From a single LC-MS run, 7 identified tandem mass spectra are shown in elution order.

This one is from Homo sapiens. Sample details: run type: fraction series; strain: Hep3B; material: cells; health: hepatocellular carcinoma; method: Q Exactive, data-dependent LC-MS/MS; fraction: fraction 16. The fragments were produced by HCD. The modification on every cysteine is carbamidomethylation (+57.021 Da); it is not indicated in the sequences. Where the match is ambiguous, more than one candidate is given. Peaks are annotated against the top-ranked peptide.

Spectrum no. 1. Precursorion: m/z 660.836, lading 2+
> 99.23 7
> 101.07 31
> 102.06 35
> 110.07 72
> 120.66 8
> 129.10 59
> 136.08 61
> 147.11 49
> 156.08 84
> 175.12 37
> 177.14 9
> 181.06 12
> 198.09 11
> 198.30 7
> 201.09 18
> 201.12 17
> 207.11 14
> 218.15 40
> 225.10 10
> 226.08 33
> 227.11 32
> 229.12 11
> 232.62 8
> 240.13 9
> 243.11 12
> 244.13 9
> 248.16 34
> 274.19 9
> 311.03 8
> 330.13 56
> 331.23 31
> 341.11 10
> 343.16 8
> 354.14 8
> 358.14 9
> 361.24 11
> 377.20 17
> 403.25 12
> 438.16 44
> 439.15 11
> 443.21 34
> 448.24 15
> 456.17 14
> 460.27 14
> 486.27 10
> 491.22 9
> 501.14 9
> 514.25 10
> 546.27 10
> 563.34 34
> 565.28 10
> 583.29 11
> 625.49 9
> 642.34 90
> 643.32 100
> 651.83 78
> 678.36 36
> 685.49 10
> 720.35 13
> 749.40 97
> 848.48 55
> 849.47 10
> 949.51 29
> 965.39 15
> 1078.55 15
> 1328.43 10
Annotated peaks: 101.07 is a1; 102.06 is imm(E); 129.10 is y1-H2O; 147.11 is y1; 225.10 is b2-H2O; 226.08 is b2-NH3; 243.11 is b2; 248.16 is y2; 354.14 is b3-H2O; 361.24 is y3; 456.17 is b4-NH3; 563.34 is y5; 651.83 is precursor-H2O++; 678.36 is y6; 749.40 is y7; 848.48 is y8; 949.51 is y9; 1078.55 is y10
Assignment: QNETVADTTLTK, 99%

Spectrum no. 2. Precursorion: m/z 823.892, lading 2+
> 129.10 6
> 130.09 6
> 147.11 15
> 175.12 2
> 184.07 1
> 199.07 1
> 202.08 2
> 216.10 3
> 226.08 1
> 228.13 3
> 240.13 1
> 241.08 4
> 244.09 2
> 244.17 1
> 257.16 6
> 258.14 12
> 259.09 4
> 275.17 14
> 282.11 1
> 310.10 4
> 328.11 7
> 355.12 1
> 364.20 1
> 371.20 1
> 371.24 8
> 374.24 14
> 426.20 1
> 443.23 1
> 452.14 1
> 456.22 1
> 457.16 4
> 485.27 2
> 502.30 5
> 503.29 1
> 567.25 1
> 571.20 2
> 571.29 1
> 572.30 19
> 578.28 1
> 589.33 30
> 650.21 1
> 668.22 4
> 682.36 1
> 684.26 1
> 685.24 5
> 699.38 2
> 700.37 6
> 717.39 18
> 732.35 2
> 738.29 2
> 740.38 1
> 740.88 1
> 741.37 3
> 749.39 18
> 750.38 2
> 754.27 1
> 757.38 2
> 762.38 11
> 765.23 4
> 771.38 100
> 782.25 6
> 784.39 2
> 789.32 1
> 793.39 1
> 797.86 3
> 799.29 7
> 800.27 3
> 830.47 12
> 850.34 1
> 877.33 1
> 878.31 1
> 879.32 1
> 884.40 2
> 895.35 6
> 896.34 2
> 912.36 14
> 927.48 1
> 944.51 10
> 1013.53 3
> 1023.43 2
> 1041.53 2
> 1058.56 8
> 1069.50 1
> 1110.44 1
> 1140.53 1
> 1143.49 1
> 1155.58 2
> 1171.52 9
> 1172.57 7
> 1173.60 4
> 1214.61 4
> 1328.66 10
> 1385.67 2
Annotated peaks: 129.10 is y1-H2O; 130.09 is y1-NH3; 147.11 is y1; 199.07 is b2-NH3; 216.10 is b2; 226.08 is int(EN-H2O); 228.13 is int(NL); 241.08 is int(EE-H2O); 244.09 is int(EN); 257.16 is y2-H2O; 258.14 is y2-NH3; 259.09 is int(EE); 275.17 is y2; 328.11 is b3-NH3; 374.24 is y3; 443.23 is int(NLQS); 456.22 is int(NNNL); 457.16 is b4-NH3; 485.27 is y4-NH3; 502.30 is y4; 571.20 is b5-NH3; 572.30 is y5-NH3; 589.33 is y5; 684.26 is b6-H2O; 685.24 is b6-NH3; 699.38 is y6-H2O; 700.37 is y6-NH3; 717.39 is y6; 799.29 is b7-NH3; 830.47 is y7; 912.36 is b8-NH3; 927.48 is y8-NH3; 944.51 is y8; 1041.53 is y9-NH3; 1058.56 is y9; 1155.58 is y10-NH3
Assignment: QSEENNNLQSQVQK via the M+1 peak, 90%

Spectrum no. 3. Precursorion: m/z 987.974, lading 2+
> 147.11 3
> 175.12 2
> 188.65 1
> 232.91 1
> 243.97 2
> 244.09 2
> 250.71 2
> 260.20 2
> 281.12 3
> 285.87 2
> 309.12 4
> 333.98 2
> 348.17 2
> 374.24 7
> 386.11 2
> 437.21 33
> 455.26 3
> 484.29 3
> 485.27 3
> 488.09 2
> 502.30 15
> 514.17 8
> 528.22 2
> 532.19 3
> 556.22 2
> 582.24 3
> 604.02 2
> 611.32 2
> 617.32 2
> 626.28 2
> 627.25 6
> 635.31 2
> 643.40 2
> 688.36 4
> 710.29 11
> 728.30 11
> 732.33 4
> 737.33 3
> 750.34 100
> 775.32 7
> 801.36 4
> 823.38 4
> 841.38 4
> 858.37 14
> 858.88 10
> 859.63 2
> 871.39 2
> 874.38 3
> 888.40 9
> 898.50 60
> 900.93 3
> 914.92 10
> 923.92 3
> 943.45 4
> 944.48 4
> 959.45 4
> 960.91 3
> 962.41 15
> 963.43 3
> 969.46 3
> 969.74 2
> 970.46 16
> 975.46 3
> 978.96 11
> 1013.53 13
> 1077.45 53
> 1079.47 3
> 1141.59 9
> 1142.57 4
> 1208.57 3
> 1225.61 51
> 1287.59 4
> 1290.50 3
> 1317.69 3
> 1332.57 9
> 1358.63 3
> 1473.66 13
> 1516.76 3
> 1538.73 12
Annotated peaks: 147.11 is y1; 244.09 is int(DQ); 260.20 is y2; 281.12 is a2; 309.12 is b2; 374.24 is y3; 437.21 is b3; 484.29 is y4-H2O; 485.27 is y4-NH3; 502.30 is y4; 617.32 is y5; 635.31 is b5; 688.36 is y6; 732.33 is b6-H2O; 737.33 is b13++; 750.34 is b6; 801.36 is b14++; 858.37 is b15++; 898.50 is y8; 914.92 is b16++; 962.41 is b8; 978.96 is precursor-H2O++; 1013.53 is y9; 1077.45 is b9; 1208.57 is y11-NH3; 1225.61 is y11; 1287.59 is b11; 1358.63 is b12; 1473.66 is b13; 1538.73 is y14
Assignment: (+42.01)-HEKPTDPDDPLADQNIK, 99%

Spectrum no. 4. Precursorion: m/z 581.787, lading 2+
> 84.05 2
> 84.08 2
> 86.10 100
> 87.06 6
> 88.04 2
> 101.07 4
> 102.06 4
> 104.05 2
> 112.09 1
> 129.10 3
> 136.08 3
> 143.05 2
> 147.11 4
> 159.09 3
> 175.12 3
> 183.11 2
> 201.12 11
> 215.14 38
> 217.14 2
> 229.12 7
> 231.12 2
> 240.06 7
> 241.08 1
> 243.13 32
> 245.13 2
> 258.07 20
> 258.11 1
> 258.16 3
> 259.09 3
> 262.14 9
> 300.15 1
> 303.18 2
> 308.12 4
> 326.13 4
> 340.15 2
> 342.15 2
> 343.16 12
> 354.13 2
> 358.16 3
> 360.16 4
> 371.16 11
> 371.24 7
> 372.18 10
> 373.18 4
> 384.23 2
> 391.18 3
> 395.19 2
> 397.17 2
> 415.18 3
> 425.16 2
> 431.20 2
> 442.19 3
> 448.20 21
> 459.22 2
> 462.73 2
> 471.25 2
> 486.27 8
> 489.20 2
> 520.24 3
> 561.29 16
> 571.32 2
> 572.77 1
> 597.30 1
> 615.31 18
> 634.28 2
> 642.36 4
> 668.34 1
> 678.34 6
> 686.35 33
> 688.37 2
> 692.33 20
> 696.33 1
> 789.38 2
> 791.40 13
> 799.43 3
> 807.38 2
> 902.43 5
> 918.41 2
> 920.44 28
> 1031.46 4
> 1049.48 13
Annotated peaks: 84.05 is imm(E-H2O); 84.08 is imm(K-NH3); 86.10 is imm(L/I); 88.04 is imm(D); 102.06 is imm(E); 104.05 is imm(M); 129.10 is y1-H2O; 147.11 is y1; 201.12 is int(EV-CO); 215.14 is a2; 217.14 is int(MI-CO); 229.12 is int(EV); 231.12 is int(VM); 241.08 is int(EE-H2O); 243.13 is b2; 245.13 is int(MI); 259.09 is int(EE); 262.14 is y2; 300.15 is int(IGE); 340.15 is int(EEV-H2O); 342.15 is int(EVM-H2O); 358.16 is int(EEV); 360.16 is int(EVM); 372.18 is b3; 373.18 is y3-H2O; 391.18 is y3; 415.18 is int(IGED); 431.20 is int(MIGE); 448.20 is y4; 471.25 is b4; 489.20 is int(EEVM); 561.29 is y5; 692.33 is y6; 791.40 is y7; 902.43 is y8-H2O; 920.44 is y8; 1031.46 is y9-H2O; 1049.48 is y9
Assignment: IEEVMIGEDK, 99%

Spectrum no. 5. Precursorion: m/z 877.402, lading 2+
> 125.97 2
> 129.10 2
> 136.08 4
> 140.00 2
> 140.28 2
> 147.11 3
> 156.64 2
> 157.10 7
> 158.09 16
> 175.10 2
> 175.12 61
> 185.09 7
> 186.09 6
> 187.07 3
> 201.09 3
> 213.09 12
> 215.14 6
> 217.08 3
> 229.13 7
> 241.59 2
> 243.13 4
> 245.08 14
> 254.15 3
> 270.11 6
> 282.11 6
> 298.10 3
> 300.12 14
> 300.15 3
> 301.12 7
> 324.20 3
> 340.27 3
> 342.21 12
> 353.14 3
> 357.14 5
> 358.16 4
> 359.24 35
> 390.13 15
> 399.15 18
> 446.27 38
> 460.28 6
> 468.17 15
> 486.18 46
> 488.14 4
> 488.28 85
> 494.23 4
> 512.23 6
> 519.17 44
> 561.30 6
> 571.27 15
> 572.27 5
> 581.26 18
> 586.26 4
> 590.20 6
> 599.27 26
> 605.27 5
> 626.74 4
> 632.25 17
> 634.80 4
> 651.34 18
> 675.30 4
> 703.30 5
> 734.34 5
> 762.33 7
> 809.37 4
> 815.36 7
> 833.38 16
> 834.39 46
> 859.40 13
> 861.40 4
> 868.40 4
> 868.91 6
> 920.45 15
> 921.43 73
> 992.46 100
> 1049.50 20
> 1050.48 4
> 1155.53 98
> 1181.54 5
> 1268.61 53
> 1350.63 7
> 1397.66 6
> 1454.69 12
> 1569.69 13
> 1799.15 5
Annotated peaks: 136.08 is imm(Y); 157.10 is a2; 158.09 is y1-NH3; 175.12 is y1; 185.09 is b2; 187.07 is int(GE); 213.09 is int(PD); 215.14 is int(TL); 217.08 is int(SE); 243.13 is int(EL); 245.08 is int(ED); 270.11 is int(PDG); 282.11 is b3-H2O; 300.12 is b3; 300.15 is int(GEL); 357.14 is b4; 399.15 is int(PDGE); 446.27 is y4; 468.17 is b5-H2O; 486.18 is b5; 512.23 is int(PDGEL); 561.30 is y5; 571.27 is a6; 581.26 is b6-H2O; 599.27 is b6; 634.80 is y12++; 675.30 is int(PDGELY); 734.34 is a7; 762.33 is b7; 815.36 is b8-H2O; 834.39 is y8; 868.40 is precursor-H2O++; 921.43 is y9; 992.46 is y10; 1155.53 is y11; 1268.61 is y12; 1397.66 is y13; 1454.69 is y14; 1569.69 is y15
Assignment: SPDGELYASGSEDGTLR, 90%

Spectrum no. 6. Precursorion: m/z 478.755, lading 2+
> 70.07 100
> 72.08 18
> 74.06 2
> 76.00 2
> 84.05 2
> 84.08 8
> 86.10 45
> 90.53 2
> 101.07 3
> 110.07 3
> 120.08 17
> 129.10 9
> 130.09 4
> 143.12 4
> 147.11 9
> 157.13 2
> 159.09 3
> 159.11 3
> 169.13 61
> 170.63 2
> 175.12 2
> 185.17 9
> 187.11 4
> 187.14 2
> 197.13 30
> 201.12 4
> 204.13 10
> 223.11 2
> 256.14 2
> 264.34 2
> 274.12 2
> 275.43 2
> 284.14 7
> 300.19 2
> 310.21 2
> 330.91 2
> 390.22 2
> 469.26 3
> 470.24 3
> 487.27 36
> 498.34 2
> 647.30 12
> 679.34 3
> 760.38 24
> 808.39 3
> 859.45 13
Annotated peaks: 70.07 is imm(P); 72.08 is imm(V); 84.08 is imm(K-NH3); 86.10 is imm(L/I); 129.10 is y1-H2O; 130.09 is y1-NH3; 147.11 is y1; 159.09 is imm(W); 169.13 is a2; 187.11 is y2-NH3; 197.13 is b2; 204.13 is y2; 256.14 is int(PW-CO); 274.12 is int(LC); 284.14 is int(PW); 310.21 is b3; 390.22 is y3; 469.26 is y4-H2O; 470.24 is b4; 487.27 is y4; 647.30 is y5; 760.38 is y6; 859.45 is y7
Assignment: PVLCPWGK, 99%

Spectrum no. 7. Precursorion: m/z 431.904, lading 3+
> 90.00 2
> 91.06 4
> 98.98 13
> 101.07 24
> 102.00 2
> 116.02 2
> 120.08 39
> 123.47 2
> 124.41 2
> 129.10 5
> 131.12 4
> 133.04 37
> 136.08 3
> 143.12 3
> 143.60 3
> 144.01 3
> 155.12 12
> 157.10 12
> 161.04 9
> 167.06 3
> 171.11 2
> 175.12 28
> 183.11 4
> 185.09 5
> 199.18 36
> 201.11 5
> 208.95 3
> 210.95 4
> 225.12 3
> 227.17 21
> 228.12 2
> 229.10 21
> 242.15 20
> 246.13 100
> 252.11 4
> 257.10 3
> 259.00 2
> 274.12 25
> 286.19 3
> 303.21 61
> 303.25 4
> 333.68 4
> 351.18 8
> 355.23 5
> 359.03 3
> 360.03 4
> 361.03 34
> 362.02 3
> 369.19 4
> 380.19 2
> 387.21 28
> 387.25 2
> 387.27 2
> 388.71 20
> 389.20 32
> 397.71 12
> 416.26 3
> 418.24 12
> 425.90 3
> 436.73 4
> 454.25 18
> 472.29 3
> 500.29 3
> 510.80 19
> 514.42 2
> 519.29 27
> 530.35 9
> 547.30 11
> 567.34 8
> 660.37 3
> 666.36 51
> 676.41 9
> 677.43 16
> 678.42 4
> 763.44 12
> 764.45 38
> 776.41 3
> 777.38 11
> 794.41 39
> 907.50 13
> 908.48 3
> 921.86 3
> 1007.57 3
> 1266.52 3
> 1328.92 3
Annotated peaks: 101.07 is imm(Q); 120.08 is imm(F); 133.04 is a1; 143.60 is y2-NH3++; 175.12 is y1; 199.18 is int(LL-CO); 227.17 is int(LL); 242.15 is int(LQ); 246.13 is a2; 274.12 is b2; 286.19 is y2-NH3; 303.21 is y2; 333.68 is y5++; 355.23 is int(LLQ); 369.19 is b3-H2O; 387.21 is b3; 388.71 is y6-H2O++; 389.20 is y6-NH3++; 397.71 is y6++; 418.24 is y3; 425.90 is precursor-H2O+++; 454.25 is y7++; 472.29 is a4; 500.29 is b4; 510.80 is y8++; 519.29 is y4; 567.34 is y9++; 666.36 is y5; 776.41 is y6-H2O; 777.38 is y6-NH3; 794.41 is y6; 907.50 is y7
Assignment: CLLLQFTDKR, 99%